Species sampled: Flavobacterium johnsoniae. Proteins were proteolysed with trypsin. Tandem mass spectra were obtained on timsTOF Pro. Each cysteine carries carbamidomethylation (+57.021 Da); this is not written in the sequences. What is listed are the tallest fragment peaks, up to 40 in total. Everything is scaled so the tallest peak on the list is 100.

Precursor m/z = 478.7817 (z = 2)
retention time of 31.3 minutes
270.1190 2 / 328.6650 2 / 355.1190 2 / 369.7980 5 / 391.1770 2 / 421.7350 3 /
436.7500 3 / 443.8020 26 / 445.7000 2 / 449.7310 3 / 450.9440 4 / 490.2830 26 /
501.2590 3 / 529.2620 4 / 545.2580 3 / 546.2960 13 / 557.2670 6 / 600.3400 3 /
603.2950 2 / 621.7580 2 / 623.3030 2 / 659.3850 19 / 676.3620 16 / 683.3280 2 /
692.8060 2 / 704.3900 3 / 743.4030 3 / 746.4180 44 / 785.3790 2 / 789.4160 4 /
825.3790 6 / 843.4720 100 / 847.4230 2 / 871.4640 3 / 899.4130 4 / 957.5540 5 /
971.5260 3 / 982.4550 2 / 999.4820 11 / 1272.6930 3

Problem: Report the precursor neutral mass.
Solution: A neutral mass of 955.549 Da follows from (m/z − 1.00728) × 2.

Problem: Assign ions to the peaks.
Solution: y(5) (546.2960), y(6) +I (659.3850), y(7) +S (746.4180), y(8) +P (843.4720)

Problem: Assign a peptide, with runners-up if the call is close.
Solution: IPSINLGSR [confident]

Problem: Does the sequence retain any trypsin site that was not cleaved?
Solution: Zero missed sites.

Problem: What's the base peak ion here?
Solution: What appears at m/z 843.4720 is y(8), namely the last 8 residues (PSINLGSR), charge 1+.

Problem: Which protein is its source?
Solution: Bacteroides conjugative transposon transposase TnpA-like protein (Fjoh_3593, A5FDV8), residues 86 to 94.